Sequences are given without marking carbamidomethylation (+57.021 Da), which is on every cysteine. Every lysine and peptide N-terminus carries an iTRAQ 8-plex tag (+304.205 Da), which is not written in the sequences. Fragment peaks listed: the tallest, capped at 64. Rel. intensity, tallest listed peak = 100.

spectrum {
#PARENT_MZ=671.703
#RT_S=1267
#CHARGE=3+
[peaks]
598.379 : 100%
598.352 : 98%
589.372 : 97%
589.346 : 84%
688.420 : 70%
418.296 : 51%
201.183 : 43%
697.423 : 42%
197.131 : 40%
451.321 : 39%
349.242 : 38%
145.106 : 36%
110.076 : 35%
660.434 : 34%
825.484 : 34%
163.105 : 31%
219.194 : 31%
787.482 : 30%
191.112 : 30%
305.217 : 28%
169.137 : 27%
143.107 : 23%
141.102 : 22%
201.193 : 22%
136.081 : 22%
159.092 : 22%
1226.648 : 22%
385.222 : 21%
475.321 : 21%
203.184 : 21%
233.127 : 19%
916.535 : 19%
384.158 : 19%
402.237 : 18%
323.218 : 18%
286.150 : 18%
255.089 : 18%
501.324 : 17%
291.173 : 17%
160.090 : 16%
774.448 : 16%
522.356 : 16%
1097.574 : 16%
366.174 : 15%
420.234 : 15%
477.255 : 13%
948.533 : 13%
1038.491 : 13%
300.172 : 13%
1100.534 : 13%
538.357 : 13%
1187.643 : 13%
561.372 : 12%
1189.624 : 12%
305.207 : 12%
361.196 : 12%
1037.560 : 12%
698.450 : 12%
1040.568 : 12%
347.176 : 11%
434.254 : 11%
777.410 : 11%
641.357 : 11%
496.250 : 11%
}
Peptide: LGNVVEGNTQVPVVQR
Match confidence: 99%
Molecular formula: C80[13C]7H149N26[15N]O27; Explained intensity: 36%; Backbone bonds with an ion: 11 of 15
Ion assignments: 501.324 y4, 598.379 y5, 697.423 y6, 825.484 y7, 1040.568 y9, 1226.648 y11, 418.296 b1, 475.321 b2, 589.372 b3, 688.420 b4, 787.482 b5, 916.535 b6, 286.150 y2-NH3, 385.222 y3-NH3, 291.173 y5-NH3++, 561.372 a3, 660.434 a4

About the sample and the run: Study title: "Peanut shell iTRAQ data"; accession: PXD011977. This sample is of Arachis hypogaea origin. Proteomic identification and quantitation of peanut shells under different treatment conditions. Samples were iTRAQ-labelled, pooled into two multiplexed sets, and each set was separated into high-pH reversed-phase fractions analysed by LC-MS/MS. Sample details: run type: fraction series; material: shell; extract: high-pH reversed-phase peptide fraction; itraq channels: mixed treatment conditions. The protease used was trypsin. Data were collected on TripleTOF 5600.